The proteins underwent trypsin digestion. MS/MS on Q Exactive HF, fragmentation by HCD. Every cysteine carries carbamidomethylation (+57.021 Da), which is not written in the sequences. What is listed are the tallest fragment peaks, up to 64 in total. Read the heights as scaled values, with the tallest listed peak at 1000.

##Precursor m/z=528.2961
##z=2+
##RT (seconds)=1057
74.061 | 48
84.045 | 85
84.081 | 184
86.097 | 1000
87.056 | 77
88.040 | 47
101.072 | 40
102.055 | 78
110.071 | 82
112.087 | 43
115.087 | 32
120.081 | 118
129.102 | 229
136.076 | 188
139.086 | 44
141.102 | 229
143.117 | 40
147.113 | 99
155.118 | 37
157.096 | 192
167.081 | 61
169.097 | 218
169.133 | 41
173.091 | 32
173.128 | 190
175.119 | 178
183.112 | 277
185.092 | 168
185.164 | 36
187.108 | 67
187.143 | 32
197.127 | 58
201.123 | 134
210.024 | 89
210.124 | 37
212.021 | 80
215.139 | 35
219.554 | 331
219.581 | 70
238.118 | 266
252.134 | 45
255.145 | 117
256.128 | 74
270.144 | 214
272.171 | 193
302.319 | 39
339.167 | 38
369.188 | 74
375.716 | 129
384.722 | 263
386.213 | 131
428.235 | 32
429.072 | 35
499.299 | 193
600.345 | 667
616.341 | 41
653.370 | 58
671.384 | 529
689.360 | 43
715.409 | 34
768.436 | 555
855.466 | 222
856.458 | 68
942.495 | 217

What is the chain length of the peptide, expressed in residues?
11 residues.

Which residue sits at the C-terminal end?
Arginine, i.e. R.

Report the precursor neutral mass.
Neutral mass = 2 × (m/z − 1.00728) = 1054.578 Da.

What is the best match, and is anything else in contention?
ISSPASAPIGR (prob. 99%)

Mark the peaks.
175.119: y(1)
600.345: y(6)
671.384: y(7)
768.436: y(8)
384.722: y(8) 2+
855.466: y(9)
428.235: y(9) 2+
942.495: y(10)
201.123: b(2)
653.370: y(7)-H2O
375.716: y(8)-H2O 2+
183.112: b(2)-H2O
270.144: b(3)-H2O
173.128: a(2)
141.102: int PA-CO
157.096: int SP-CO
167.081: int SP-H2O
169.097: int PA
185.092: int SP
238.118: int SPA-H2O
256.128: int SPA
86.097: imm(L/I)
112.087: imm(R-NH3)

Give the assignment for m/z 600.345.
m/z 600.345 represents y(6), namely the last 6 residues (SAPIGR), charge 1+.

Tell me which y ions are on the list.
y1, y6, y7, y8, y9 and y10.

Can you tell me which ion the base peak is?
The ion imm(L/I) accounts for m/z 86.097: the immonium ion of leucine or isoleucine.